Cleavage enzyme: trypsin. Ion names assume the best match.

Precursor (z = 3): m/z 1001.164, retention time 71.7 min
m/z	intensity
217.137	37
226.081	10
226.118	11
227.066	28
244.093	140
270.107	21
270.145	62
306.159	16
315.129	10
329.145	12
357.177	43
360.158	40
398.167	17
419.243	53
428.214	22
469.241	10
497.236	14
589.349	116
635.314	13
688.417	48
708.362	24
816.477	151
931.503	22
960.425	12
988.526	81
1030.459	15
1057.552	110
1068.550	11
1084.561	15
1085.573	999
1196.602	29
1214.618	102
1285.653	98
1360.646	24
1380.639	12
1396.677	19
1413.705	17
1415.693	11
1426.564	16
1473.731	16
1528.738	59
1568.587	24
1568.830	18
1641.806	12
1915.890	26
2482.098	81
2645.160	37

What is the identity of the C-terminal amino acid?
Arginine (R)

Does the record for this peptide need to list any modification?
Yes. What should be reported: oxidation on M8.

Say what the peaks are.
1085.573 y10+ | 816.477 y7+ | 244.093 int. DQ | 589.349 y5+ | 1214.618 y11+ | 1285.653 y12+ | 988.526 y9+ | 270.145 b3-H2O+ | 1528.738 y14+ | 419.243 y3+ | 688.417 y6+ | 357.177 int. LDQ | 1196.602 y11-H2O+ | 1360.646 b12+ | 428.214 b5-H2O+ | 931.503 y8+ | 270.107 int. PGD | 1396.677 y13-NH3+ | 398.167 int. PGDQ | 1413.705 y13+ | 1473.731 b13+ | 306.159 y2+ | 497.236 int. PGDQV | 1641.806 y15+ | 329.145 int. QAE | 1068.550 y10-NH3+ | 315.129 int. DQA

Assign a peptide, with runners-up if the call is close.
STVTGIEM[+15.9949]FHQLLDQAEPGDQVGILMR, very strong

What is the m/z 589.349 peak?
m/z 589.349 is identified as y5+, representing the last 5 residues (GILMR), charge 1+.

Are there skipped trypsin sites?
No missed sites.

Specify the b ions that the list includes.
b12 and b13.

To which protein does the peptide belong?
Elongation factor Tu (G4V780), residues 289 to 315.